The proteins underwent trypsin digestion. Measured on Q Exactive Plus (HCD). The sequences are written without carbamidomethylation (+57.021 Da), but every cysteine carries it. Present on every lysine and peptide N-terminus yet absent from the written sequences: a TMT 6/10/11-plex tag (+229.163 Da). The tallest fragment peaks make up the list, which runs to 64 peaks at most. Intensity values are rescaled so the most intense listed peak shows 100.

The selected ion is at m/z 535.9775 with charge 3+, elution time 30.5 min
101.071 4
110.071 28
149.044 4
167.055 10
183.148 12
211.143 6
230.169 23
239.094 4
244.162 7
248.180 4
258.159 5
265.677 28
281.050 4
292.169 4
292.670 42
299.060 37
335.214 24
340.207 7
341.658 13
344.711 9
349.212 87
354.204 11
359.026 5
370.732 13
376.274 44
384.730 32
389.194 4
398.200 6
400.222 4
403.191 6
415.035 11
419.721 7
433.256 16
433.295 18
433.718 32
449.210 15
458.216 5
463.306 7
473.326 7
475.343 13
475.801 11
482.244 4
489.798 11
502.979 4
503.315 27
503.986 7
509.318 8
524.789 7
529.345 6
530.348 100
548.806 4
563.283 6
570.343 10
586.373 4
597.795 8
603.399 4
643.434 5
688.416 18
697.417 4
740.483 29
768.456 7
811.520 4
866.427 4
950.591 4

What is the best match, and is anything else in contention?
RES[Phospho]LAPLPGK, probability 0.99

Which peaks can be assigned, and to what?
183.148 = internal PL-CO; 211.143 = internal PL; 230.169 = tag ion; 258.159 = b2++; 265.677 = y3++; 292.670 = b3-H3PO4++; 341.658 = b3++; 349.212 = b4-H3PO4++; 376.274 = y1; 384.730 = b5-H3PO4++; 389.194 = b4-H2O++; 398.200 = b4++; 433.256 = b6-H3PO4++; 433.295 = y2; 433.718 = b5++; 482.244 = b6++; 489.798 = b7-H3PO4++; 503.315 = parent-H3PO4+++; 530.348 = y3; 643.434 = y4; 697.417 = b4-H3PO4; 740.483 = y5; 768.456 = b5-H3PO4; 811.520 = y6; 866.427 = b5

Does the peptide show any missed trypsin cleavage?
Cleavage was missed after R1, for a total of 1.

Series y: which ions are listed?
y1, y2, y3, y4, y5 and y6.